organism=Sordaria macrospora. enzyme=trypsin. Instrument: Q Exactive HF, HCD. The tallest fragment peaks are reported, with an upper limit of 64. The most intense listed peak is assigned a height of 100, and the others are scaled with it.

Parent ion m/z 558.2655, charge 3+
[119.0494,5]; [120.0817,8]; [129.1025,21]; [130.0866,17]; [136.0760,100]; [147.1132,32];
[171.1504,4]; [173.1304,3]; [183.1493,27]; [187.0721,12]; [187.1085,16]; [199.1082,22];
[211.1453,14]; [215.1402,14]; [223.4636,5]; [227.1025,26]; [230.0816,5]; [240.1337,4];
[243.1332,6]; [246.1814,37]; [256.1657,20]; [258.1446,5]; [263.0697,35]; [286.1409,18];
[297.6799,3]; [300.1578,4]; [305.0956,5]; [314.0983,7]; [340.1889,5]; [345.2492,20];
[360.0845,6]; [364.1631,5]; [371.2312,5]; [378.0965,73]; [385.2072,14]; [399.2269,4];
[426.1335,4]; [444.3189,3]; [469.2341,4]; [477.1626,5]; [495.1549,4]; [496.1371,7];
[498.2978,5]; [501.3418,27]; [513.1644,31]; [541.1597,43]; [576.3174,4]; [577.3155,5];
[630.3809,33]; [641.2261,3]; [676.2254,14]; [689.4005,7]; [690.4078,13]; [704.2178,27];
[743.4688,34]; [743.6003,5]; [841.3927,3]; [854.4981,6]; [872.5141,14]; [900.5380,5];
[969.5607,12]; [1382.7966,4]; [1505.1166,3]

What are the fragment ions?
y1 +K (147.1132), y2 +V (246.1814), y3 +V (345.2492), y3^2 (173.1304), y4 +V (444.3189), y5 +G (501.3418), y6 +E (630.3809), y7 +L (743.4688), y8 +E (872.5141), y9 +P (969.5607), b2 +M(ox)D (263.0697), b3 +D (378.0965), b4 +Y (541.1597), b5 +Y (704.2178), y1-18 (129.1025), y1-17 (130.0866), y8-18 (854.4981), b3-64 (314.0983), b3-18 (360.0845), b4-64 (477.1626), a4 (513.1644), a5 (676.2254), internal-EG (187.0721), internal-PE-28 (199.1082), internal-EL-28 (215.1402), internal-PE (227.1025), internal-EL (243.1332), internal-GVV (256.1657), internal-EGV (286.1409), internal-LEG (300.1578), internal-PEL (340.1889), internal-EGVV (385.2072), internal-LEGV (399.2269), Y immonium (136.0760)

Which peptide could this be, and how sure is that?
1. M(ox)DDYYPELEGVVVK (confident, 99%)

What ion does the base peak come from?
The ion Y immonium accounts for m/z 136.0760: the immonium ion of tyrosine.

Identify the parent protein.
Dihydroneopterin aldolase/epimerase domain-containing protein (SMACR_04808, A0A8S8ZRG6), residues 223 to 236.

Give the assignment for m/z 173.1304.
Ion y3^2 is the peak at m/z 173.1304: the last 3 residues (VVK), charge 2+.

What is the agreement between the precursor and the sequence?
The expected m/z is 558.2640, making the error +2.7 ppm.